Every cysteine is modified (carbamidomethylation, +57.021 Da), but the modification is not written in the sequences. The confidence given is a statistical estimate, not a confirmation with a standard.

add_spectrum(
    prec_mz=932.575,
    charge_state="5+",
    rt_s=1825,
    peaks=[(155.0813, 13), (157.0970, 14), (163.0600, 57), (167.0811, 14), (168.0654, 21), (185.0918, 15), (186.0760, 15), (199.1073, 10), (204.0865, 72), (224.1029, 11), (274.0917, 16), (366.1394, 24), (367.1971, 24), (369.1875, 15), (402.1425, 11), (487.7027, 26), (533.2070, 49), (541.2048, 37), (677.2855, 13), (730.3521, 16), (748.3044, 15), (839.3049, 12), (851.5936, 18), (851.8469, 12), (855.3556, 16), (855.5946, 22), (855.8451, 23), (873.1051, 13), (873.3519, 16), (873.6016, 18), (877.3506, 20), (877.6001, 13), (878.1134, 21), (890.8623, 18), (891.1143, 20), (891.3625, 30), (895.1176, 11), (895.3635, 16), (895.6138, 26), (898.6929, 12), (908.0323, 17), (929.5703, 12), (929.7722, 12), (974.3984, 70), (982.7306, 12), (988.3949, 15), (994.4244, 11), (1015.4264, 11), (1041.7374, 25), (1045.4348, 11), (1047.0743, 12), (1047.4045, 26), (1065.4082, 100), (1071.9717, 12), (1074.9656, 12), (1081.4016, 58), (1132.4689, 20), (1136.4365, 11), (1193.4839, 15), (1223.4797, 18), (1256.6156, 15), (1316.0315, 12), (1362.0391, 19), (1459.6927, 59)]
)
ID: RPDFCPFQCPAHSHYELCGDSCP[Oxidation]GSCPSLSAPEGCESACR (prob. 30%)
Annotated peaks: 839.3049: y7+; 1065.4082: y9+; 533.2070: y9++; 1136.4365: y10+; 1223.4797: y11+; 369.1875: b3+; 1015.4264: b16++; 677.2855: b16+++; 1071.9717: b17++; 908.0323: b22+++; 1047.0743: b26+++; 1047.4045: y9-H2O+; 402.1425: internal GSCP

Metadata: Digestion protease: trypsin. Peptides were fragmented with HCD.